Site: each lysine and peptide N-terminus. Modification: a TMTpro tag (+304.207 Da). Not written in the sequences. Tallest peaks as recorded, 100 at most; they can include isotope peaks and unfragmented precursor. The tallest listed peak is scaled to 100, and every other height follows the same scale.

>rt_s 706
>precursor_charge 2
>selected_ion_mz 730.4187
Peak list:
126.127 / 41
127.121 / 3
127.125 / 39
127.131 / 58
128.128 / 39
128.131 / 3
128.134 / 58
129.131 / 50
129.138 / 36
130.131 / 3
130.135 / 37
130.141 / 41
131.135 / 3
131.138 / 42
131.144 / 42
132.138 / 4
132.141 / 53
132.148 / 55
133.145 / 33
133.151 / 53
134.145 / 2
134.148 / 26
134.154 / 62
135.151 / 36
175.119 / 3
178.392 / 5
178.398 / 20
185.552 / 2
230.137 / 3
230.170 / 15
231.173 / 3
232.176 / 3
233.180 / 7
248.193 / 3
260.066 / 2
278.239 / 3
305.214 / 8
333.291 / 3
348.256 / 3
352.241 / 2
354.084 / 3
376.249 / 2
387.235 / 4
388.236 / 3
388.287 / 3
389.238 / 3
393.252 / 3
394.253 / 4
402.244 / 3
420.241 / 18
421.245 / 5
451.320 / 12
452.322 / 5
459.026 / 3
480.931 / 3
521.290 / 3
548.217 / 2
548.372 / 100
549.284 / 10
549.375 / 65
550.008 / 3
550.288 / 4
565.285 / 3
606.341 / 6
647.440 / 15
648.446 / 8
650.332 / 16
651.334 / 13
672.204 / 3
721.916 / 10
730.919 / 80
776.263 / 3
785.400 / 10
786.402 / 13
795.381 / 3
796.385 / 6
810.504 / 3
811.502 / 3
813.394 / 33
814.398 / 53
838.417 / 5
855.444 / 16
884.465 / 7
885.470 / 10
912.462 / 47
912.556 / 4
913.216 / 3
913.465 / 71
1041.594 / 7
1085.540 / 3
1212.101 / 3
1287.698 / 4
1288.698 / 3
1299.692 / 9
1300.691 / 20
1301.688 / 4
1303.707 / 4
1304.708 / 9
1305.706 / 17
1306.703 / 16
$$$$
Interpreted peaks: 126.127 reporter; 127.121 reporter; 127.125 reporter; 127.131 reporter; 128.128 reporter; 128.131 reporter; 128.134 reporter; 129.131 reporter; 129.138 reporter; 130.131 reporter; 130.135 reporter; 130.141 reporter; 131.135 reporter; 131.138 reporter; 131.144 reporter; 132.138 reporter; 132.141 reporter; 132.148 reporter; 133.145 reporter; 133.151 reporter; 134.145 reporter; 134.148 reporter; 134.154 reporter; 135.151 reporter; 305.214 cleaved tag; 420.241 b1; 421.245 b1 isotope; 451.320 y1; 452.322 y1 isotope; 521.290 a2; 548.372 y2; 549.284 b2; 549.375 y2 isotope; 550.288 b2 isotope; 647.440 y3; 648.446 y3 isotope; 650.332 b3; 651.334 b3 isotope; 785.400 a4; 795.381 b4-H2O; 810.504 y4; 811.502 y4 isotope; 813.394 b4; 884.465 a5; 912.462 b5
Peptide matches:
  DETYVPK [0.99]
Modifications: only the fixed ones
Formula: C54[13C]14H108N10[15N]4O20
Calculated mass: 1458.8215 Da
Bond coverage: 6 of 6
Measured neutral mass: 1458.823 Da
Specificity: one end was not made by the enzyme
Order taken from the database: none

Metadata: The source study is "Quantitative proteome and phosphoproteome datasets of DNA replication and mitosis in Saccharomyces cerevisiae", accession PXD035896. The sample comes from Saccharomyces cerevisiae. The proteins had been digested by trypsin. The method of fragmentation was HCD.